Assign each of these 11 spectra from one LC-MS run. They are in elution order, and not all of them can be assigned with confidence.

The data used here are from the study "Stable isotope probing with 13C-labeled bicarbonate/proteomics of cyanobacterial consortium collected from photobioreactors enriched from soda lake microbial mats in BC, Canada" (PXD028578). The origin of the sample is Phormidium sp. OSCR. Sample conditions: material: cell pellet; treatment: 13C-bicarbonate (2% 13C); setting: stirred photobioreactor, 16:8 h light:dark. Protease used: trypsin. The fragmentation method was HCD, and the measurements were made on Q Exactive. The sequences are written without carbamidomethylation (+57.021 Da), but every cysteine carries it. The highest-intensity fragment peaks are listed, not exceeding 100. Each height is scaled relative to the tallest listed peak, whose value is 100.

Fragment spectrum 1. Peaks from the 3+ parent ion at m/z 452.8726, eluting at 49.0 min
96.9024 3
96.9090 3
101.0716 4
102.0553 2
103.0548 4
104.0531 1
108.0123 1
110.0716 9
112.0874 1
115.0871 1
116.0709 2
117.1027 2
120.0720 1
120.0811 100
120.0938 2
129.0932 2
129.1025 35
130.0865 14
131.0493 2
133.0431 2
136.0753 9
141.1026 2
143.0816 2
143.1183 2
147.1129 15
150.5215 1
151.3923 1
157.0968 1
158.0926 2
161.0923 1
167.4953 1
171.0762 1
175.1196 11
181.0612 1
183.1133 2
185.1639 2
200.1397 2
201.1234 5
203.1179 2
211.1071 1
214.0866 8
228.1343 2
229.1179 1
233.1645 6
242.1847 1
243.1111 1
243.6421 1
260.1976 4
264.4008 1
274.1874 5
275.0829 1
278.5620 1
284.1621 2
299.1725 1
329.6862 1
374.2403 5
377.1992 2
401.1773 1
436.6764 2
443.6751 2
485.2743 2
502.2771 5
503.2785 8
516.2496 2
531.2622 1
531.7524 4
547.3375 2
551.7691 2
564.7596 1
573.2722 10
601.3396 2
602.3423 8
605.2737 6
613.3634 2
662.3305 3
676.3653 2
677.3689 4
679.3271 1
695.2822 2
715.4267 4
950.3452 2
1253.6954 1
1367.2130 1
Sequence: none found

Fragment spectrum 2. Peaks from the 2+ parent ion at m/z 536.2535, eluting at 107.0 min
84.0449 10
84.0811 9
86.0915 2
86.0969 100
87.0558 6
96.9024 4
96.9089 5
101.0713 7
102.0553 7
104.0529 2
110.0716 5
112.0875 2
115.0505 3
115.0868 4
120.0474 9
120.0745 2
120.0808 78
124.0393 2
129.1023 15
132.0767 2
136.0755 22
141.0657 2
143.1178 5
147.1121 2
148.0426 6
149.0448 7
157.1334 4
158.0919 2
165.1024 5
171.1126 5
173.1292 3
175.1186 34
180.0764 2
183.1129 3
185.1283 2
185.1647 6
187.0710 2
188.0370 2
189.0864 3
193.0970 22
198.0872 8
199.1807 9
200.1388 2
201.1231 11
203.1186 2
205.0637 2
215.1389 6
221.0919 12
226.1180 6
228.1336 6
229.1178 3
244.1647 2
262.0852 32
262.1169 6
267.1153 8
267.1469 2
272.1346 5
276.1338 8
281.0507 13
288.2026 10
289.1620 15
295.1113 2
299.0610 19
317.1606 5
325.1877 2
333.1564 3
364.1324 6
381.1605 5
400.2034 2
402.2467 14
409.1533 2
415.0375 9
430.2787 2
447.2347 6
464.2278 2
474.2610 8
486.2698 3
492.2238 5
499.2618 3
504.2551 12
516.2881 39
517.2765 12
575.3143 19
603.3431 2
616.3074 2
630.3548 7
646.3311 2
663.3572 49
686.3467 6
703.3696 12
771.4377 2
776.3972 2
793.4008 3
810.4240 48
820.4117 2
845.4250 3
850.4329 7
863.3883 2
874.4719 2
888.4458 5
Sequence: no peptide assigned

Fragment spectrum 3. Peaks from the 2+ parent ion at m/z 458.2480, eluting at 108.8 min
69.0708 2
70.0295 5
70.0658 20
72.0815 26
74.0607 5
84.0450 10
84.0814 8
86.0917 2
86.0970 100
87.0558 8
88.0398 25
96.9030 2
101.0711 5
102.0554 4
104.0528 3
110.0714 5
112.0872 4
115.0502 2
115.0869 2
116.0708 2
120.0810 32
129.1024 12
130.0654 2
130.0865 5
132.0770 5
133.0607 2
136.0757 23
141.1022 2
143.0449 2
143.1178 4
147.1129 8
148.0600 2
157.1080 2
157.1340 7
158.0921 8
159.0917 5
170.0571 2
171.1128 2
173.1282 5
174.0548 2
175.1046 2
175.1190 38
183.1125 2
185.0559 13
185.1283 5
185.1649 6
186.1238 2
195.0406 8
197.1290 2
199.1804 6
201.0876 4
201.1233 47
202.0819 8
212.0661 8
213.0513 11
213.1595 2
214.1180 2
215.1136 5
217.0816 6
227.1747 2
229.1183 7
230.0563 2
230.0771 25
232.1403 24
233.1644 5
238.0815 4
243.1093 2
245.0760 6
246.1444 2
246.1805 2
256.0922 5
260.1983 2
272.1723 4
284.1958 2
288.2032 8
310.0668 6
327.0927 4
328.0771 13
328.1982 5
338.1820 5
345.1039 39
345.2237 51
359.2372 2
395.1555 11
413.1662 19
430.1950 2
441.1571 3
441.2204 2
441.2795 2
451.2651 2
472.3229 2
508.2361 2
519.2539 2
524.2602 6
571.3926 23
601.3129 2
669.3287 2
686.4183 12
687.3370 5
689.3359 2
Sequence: DNDLILGR (favoured, 70%)
Ions assigned:
- 175.1190: y1
- 232.1403: y2
- 345.2237: y3
- 571.3926: y5
- 686.4183: y6
- 230.0771: b2
- 345.1039: b3
- 157.1080: y1-H2O
- 158.0921: y1-NH3
- 215.1136: y2-NH3
- 328.1982: y3-NH3
- 441.2795: y4-NH3
- 212.0661: b2-H2O
- 213.0513: b2-NH3
- 327.0927: b3-H2O
- 328.0771: b3-NH3
- 441.1571: b4-NH3
- 88.0398: a1
- 202.0819: a2
- 143.1178: int LG-CO
- 171.1128: int LG
- 199.1804: int LI-CO
- 201.1233: int DL-CO
- 227.1747: int LI
- 229.1183: int DL
- 284.1958: int ILG
- 86.0970: Imm-L/I
- 87.0558: Imm-N
- 112.0872: Imm-R-NH3

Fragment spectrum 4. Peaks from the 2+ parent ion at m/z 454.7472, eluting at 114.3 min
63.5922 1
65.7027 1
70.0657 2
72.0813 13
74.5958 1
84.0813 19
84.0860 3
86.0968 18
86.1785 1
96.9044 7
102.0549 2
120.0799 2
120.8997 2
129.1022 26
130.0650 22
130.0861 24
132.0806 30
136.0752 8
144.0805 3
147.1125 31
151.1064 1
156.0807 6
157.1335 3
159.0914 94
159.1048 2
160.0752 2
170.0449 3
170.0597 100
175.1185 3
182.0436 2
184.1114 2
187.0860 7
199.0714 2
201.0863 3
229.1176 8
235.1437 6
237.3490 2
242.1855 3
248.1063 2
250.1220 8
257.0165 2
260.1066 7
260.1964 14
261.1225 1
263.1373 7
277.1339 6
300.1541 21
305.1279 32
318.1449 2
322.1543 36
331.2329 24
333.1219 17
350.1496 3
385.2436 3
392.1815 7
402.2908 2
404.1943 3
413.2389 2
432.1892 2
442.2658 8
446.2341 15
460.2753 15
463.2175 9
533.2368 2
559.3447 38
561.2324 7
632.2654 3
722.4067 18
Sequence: unidentified

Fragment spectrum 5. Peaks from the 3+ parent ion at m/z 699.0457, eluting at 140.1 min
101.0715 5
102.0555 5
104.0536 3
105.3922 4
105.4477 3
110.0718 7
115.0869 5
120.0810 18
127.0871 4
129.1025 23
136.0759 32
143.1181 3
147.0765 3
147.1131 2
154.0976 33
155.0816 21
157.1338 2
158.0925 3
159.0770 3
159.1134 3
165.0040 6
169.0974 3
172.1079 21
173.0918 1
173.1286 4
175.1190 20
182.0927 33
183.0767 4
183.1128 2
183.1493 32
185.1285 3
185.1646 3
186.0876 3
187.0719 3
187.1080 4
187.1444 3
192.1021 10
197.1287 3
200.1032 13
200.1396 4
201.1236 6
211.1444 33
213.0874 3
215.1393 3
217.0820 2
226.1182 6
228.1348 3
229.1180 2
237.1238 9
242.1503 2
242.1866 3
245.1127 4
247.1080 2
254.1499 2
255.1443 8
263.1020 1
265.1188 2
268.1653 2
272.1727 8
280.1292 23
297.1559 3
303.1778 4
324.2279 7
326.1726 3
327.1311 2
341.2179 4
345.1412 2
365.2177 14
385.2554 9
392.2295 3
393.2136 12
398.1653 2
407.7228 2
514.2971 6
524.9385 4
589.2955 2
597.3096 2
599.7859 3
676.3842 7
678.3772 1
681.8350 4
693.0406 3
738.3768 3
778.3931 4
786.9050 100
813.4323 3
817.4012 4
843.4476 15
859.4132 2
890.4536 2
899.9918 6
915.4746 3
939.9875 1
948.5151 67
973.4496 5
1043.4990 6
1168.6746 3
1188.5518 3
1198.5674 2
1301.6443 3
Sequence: QAPLLPLYRPESSEELPR (secure, 99%)
Elemental formula: C94H151N25O29 | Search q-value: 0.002
Ions assigned:
- 175.1190: y1
- 272.1727: y2
- 385.2554: y3
- 514.2971: y4
- 817.4012: y7
- 1043.4990: y9
- 681.8350: y11²⁺
- 738.3768: y12²⁺
- 786.9050: y13²⁺
- 843.4476: y14²⁺
- 899.9918: y15²⁺
- 948.5151: y16²⁺
- 200.1032: b2
- 297.1559: b3
- 158.0925: y1-NH3
- 255.1443: y2-NH3
- 778.3931: y13-NH3²⁺
- 182.0927: b2-H2O
- 183.0767: b2-NH3
- 280.1292: b3-NH3
- 392.2295: b4-H2O
- 393.2136: b4-NH3
- 101.0715: a1
- 172.1079: a2
- 693.0406: parent-H2O³⁺
- 169.0974: int AP
- 183.1493: int PL-CO
- 211.1444: int PL
- 217.0820: int ES
- 324.2279: int PLL
- 102.0555: Imm-E
- 136.0759: Imm-Y

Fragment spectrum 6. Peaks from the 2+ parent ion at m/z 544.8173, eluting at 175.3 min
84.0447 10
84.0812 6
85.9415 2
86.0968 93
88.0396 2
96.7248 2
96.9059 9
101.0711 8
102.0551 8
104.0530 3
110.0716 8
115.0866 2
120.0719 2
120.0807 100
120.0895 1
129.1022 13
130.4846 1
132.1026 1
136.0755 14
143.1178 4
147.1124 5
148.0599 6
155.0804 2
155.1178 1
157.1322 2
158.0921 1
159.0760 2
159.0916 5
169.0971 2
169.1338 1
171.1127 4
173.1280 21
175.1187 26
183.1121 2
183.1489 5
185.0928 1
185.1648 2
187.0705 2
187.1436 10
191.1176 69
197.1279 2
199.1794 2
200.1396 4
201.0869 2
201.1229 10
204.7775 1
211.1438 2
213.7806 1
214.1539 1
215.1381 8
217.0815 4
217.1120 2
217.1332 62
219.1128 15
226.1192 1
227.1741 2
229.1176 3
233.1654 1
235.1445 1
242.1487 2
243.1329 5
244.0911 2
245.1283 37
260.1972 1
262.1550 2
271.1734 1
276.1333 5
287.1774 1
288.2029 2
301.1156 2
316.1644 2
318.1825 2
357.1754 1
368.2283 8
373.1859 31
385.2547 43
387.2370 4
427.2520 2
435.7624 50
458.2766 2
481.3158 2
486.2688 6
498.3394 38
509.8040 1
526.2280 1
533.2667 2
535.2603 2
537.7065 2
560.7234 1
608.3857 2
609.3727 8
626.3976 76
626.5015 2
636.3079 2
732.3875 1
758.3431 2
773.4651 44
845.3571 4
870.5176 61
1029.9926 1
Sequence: AFPFQIPLR (secure, 98%)
Elemental formula: C54H81N13O11 | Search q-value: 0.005
Ions assigned:
- 175.1187: y1
- 288.2029: y2
- 385.2547: y3
- 498.3394: y4
- 626.3976: y5
- 773.4651: y6
- 387.2370: y6²⁺
- 870.5176: y7
- 435.7624: y7²⁺
- 219.1128: b2
- 316.1644: b3
- 158.0921: y1-NH3
- 271.1734: y2-NH3
- 368.2283: y3-NH3
- 481.3158: y4-NH3
- 609.3727: y5-NH3
- 427.2520: y7-NH3²⁺
- 191.1176: a2
- 183.1489: int IP-CO
- 211.1438: int IP
- 214.1539: int QI-CO
- 217.1332: int FP-CO
- 242.1487: int QI
- 245.1283: int FP
- 276.1333: int FQ
- 373.1859: int PFQ
- 486.2688: int PFQI
- 84.0447: Imm-Q-NH3
- 86.0968: Imm-L/I
- 101.0711: Imm-Q
- 120.0807: Imm-F

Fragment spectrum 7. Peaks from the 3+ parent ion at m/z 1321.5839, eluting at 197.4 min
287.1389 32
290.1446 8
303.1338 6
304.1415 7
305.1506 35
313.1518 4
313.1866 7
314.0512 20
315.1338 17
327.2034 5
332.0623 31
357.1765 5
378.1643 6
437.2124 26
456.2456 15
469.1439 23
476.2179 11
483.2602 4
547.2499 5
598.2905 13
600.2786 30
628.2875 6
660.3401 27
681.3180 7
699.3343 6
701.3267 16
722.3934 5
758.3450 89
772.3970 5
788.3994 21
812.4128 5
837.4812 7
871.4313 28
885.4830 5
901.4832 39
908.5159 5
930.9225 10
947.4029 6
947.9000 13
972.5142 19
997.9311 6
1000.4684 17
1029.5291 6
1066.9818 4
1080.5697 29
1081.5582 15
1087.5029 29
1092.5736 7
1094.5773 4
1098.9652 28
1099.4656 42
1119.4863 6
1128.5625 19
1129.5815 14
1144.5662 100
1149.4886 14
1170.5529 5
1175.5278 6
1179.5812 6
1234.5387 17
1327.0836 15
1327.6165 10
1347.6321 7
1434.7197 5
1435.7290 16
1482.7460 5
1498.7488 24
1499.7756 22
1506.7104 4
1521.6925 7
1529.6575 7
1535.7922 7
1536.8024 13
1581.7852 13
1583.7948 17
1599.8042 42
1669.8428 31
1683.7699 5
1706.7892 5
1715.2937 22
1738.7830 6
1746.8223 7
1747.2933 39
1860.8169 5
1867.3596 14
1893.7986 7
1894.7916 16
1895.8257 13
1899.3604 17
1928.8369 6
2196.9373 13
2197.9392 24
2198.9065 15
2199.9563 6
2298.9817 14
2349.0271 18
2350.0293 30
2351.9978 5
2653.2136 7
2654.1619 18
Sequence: unidentified

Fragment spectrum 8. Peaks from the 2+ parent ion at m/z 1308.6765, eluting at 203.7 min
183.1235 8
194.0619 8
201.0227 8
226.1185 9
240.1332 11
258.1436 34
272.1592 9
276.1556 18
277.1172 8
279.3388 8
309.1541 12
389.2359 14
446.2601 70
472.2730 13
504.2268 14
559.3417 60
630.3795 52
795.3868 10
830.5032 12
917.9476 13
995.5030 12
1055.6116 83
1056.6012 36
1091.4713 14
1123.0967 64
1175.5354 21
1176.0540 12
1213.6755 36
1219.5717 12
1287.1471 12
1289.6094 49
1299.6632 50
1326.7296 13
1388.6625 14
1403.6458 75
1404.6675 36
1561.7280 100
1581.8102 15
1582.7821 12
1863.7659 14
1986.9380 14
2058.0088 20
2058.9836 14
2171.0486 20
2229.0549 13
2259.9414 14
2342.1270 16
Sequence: none found

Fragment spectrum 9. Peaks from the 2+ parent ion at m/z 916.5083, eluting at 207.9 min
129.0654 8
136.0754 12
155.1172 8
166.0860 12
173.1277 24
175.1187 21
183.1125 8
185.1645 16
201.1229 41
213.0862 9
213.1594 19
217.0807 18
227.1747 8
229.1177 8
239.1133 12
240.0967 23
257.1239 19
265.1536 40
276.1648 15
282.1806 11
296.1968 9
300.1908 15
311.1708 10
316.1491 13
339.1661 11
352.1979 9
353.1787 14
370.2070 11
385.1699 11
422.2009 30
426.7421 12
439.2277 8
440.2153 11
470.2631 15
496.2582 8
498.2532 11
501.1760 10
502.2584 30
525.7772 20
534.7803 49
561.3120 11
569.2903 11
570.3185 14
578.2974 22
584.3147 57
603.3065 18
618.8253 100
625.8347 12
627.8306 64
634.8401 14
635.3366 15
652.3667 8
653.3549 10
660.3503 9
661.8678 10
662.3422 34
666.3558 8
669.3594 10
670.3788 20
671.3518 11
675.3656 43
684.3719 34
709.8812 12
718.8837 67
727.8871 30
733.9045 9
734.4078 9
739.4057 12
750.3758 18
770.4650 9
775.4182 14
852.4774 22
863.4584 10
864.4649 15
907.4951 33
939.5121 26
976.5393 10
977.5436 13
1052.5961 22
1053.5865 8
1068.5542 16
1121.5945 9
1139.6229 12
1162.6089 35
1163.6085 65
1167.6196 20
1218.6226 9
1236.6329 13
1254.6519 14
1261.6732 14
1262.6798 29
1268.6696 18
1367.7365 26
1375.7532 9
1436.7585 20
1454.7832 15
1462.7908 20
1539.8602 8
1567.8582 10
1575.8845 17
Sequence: unassigned

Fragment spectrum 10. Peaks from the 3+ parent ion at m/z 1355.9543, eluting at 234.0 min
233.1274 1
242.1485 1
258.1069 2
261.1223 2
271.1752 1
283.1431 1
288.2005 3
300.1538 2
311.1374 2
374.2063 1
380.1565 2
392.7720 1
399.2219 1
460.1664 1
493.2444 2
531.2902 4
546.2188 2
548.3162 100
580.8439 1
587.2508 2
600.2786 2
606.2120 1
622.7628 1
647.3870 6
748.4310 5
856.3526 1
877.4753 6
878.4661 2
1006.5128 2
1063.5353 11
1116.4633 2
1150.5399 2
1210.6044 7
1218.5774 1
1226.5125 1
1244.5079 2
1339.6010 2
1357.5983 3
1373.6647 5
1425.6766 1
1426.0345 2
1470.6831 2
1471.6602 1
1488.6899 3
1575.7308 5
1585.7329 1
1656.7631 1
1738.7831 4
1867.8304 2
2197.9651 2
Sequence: YFSIM[+15.9949]SEGGQGALIDALVDSQEYSDYFGEETVPYLR (secure, 99%)
Elemental formula: C182H265N41O63S | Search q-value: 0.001
Ions assigned:
- 288.2005: y2
- 548.3162: y4
- 647.3870: y5
- 748.4310: y6
- 877.4753: y7
- 1006.5128: y8
- 1063.5353: y9
- 1210.6044: y10
- 1373.6647: y11
- 1488.6899: y12
- 1575.7308: y13
- 1738.7831: y14
- 1867.8304: y15
- 2197.9651: y18
- 311.1374: b2
- 1116.4633: b10
- 1244.5079: b12
- 1357.5983: b13
- 1470.6831: b14
- 1585.7329: b15
- 1656.7631: b16
- 271.1752: y2-NH3
- 531.2902: y4-NH3
- 1471.6602: y12-NH3
- 380.1565: b3-H2O
- 493.2444: b4-H2O
- 856.3526: b7-H2O
- 1226.5125: b12-H2O
- 1339.6010: b13-H2O
- 283.1431: a2
- 233.1274: int PY-CO
- 242.1485: int GAL
- 258.1069: int QE
- 261.1223: int PY
- 300.1538: int IDA
- 374.2063: int PYL
- 399.2219: int DALV
- 460.1664: int DSQE

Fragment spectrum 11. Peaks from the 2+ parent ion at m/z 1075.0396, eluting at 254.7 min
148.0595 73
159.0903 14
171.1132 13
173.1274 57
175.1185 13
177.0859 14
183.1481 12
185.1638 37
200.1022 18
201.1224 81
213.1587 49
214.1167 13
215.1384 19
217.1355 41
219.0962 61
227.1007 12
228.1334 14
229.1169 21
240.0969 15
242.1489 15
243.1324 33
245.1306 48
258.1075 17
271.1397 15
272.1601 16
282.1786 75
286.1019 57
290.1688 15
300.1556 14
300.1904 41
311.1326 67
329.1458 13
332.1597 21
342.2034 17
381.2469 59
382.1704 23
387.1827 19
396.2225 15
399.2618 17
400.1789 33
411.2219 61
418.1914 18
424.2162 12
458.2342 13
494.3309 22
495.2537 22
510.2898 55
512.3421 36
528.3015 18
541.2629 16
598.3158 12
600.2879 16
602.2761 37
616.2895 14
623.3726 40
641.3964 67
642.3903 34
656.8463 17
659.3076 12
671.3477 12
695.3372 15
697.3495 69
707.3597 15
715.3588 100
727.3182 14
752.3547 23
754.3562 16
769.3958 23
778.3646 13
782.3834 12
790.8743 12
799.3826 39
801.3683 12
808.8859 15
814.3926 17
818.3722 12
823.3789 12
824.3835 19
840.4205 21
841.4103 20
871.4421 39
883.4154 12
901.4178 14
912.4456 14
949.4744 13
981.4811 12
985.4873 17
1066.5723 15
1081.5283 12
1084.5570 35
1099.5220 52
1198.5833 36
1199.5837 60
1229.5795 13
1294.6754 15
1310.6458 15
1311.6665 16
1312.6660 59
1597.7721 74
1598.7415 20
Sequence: unknown